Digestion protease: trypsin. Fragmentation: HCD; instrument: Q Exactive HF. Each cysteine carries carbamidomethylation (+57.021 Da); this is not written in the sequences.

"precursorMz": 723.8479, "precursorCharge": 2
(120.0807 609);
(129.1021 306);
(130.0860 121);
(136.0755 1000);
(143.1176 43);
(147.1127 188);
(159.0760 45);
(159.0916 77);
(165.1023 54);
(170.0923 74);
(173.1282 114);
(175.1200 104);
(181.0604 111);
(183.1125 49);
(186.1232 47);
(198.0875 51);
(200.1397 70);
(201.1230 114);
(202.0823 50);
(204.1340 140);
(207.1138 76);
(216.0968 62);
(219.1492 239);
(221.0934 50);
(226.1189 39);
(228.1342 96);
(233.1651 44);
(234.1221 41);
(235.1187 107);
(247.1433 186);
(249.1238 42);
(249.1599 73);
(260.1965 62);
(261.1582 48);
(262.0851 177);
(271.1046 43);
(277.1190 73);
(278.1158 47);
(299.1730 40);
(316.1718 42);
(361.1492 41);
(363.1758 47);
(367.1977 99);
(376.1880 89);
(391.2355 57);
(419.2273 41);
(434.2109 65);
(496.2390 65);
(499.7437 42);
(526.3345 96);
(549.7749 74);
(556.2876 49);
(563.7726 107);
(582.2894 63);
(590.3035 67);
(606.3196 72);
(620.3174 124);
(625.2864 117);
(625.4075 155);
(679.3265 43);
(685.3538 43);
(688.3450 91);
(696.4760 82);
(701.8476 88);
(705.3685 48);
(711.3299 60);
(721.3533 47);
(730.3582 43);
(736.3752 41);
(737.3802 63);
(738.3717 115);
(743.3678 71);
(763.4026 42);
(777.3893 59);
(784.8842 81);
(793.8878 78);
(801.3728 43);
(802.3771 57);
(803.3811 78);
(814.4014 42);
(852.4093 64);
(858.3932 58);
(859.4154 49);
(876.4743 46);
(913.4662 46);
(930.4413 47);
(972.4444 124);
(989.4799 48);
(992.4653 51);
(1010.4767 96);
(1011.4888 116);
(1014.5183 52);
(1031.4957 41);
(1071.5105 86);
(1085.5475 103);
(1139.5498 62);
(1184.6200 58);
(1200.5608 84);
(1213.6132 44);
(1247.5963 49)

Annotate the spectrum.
{"y1 +K": 147.1127, "y2 +G": 204.1340, "y4 +NT": 419.2273, "y5 +Y": 582.2894, "y6 +E": 711.3299, "y7 +F": 858.3932, "y8 +N": 972.4444, "y9 +V": 1071.5105, "y10 +E": 1200.5608, "b2 +VF": 247.1433, "b3 +E": 376.1880, "b6 +VNF": 736.3752, "y1-18": 129.1021, "y1-17": 130.0860, "y2-18": 186.1232, "b8-18": 1010.4767, "a2": 219.1492, "immonium F": 120.0807, "immonium Y": 136.0755, "b8-18 13C": 1011.4888}

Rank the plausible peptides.
* VFEVNFEYNTGK [99%]

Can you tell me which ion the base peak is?
The ion immonium Y gives the peak at m/z 136.0755; it corresponds to the immonium ion of tyrosine.

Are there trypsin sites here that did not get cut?
No, none.

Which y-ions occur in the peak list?
y1, y2, y4, y5, y6, y7, y8, y9 and y10.

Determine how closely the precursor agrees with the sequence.
The theoretical value, m/z 723.8486, yields a relative error of -1.0 ppm.